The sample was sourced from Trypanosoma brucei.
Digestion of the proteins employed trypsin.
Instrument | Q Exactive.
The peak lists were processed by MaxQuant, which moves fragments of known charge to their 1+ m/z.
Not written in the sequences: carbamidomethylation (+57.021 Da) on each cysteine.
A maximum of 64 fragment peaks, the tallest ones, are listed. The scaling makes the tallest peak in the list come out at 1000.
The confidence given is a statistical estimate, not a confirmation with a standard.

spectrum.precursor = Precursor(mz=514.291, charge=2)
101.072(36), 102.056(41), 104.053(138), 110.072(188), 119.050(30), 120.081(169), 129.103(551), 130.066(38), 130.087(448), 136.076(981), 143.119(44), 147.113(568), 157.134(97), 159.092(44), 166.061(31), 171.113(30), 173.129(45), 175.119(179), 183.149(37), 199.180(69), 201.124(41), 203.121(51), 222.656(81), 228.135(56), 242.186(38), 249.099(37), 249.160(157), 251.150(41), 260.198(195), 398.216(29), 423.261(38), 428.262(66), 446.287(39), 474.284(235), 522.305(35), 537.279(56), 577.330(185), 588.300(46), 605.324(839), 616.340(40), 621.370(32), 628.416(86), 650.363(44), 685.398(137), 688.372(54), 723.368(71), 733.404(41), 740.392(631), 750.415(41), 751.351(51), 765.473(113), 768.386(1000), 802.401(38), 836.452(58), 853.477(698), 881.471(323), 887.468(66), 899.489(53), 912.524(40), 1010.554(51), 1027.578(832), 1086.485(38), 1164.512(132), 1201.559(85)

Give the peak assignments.
| m/z | ion |
|---|---|
| 104.053 | imm M |
| 120.081 | imm F |
| 129.103 | y1-H2O |
| 130.087 | y1-NH3 |
| 136.076 | imm Y |
| 143.119 | internal-LG-CO |
| 147.113 | y1 |
| 171.113 | internal-LG |
| 242.186 | y2-H2O |
| 260.198 | y2 |
| 423.261 | y3 |
| 446.287 | a4 |
| 474.284 | b4 |
| 537.279 | y4-NH3 |
| 577.330 | a5 |
| 588.300 | b5-NH3 |
| 605.324 | b5 |
| 740.392 | a6 |
| 768.386 | b6 |
| 853.477 | a7 |
| 881.471 | b7 |
| 1027.578 | parent |

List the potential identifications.
RLGFMYLK (confidence 98%)

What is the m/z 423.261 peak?
Ion y3 is the peak at m/z 423.261: the last 3 residues (YLK), charge 1+.

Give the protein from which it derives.
adenylate cyclase (Tb08.6H23.130, Q57U57), residues 231 to 238 (not unique: other genes encoding it, 18).

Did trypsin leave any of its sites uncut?
1 missed: after R1.